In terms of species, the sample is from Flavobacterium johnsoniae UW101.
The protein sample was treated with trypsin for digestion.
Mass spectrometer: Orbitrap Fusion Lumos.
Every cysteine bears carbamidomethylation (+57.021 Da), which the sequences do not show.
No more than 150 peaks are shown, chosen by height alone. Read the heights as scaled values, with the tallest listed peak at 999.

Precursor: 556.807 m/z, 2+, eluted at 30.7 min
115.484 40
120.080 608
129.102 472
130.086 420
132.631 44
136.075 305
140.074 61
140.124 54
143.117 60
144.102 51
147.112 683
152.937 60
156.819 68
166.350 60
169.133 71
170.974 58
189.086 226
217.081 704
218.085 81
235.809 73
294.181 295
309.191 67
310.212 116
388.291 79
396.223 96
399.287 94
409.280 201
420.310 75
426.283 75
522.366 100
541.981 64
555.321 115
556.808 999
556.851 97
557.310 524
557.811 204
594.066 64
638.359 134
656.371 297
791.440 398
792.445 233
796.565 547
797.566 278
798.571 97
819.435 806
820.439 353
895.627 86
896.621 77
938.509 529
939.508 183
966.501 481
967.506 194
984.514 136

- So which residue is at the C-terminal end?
  Lysine (K).

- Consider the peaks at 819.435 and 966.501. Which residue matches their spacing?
  Gap 147.066: phenylalanine (F), residue mass 147.068.

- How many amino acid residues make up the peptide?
  9 residues in total.

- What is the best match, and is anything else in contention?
  GLRVETYFK
Confidence in the match: 95%

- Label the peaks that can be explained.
  m/z 120.080: Imm-F
m/z 129.102: y1-H2O+
m/z 130.086: y1-NH3+
m/z 136.075: Imm-Y
m/z 143.117: a2+
m/z 147.112: y1+
m/z 294.181: y2+
m/z 426.283: b4+
m/z 556.808: p++
m/z 557.310: p++ M+1
m/z 557.811: p++ M+2
m/z 638.359: b6-H2O+
m/z 656.371: b6+
m/z 791.440: a7+
m/z 792.445: a7+ M+1
m/z 819.435: b7+
m/z 820.439: b7+ M+1
m/z 938.509: a8+
m/z 939.508: a8+ M+1
m/z 966.501: b8+
m/z 967.506: b8+ M+1

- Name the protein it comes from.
  Hypothetical lipoprotein (Fjoh_2300, A5FHJ6), residues 129 to 137.

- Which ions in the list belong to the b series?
  b4, b6, b7 and b8.